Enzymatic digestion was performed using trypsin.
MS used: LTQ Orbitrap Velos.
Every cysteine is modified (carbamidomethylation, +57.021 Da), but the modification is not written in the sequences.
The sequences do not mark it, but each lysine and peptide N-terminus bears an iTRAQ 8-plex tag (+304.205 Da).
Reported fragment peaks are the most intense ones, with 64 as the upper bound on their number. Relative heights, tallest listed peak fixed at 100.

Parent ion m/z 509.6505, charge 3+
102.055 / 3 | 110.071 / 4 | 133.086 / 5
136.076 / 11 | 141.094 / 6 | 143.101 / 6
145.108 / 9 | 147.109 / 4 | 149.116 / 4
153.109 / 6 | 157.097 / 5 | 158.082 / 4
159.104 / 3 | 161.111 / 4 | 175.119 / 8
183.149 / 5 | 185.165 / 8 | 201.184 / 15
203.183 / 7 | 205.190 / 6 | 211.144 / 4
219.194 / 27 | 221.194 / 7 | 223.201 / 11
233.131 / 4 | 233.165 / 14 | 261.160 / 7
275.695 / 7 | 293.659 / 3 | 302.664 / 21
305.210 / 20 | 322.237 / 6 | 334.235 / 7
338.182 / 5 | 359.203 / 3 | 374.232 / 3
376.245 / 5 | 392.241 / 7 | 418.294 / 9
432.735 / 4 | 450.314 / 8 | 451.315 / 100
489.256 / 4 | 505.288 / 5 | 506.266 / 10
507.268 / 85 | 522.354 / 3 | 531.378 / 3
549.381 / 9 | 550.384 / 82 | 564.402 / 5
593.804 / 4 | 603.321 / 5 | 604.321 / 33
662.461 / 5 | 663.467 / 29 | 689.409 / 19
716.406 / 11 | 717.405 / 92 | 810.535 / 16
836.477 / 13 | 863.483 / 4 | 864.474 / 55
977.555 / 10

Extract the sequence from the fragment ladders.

For the precursor at m/z 509.6505 in charge state 3+, the neutral mass is 1525.930 Da.

y ladder as read from the C-terminus, with water plus a proton (19.018) as the base:
y1 451.315: +432.297 = K(+304.21)
y2 550.384: +99.069 = V
y3 663.467: +113.083 = L/I
y4 810.535: +147.068 = F
Gap between the last y ion and the whole peptide (MH+): 716.40 = an unassigned stretch

b ions: N-terminus first, starting mass one proton (1.007):
b1 392.241: +391.234 = S with the terminal +304.21
b2 507.268: +115.027 = D
b3 604.321: +97.053 = P
b4 717.405: +113.084 = L/I
b5 864.474: +147.069 = F
b6 977.555: +113.081 = L/I
Spacing between the final b ion and MH+ minus water: 531.37 = a mass that would fit K(+304.21) + V

Assigned peptide SDPLFIVK, theoretical mass 1525.933 Da. The ladders do not distinguish L from I.

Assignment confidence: 0.99
Marked peaks:
int(PL-CO)	183.149
int(PL)	211.144
int(LF-CO)	233.165
int(LF)	261.160
y2^2	275.695
intact tag	305.210
b1	392.241
y1	451.315
b2-H2O	489.256
b2	507.268
y2	550.384
b3	604.321
y3	663.467
a4	689.409
b4	717.405
y4	810.535
a5	836.477
b5	864.474
b6	977.555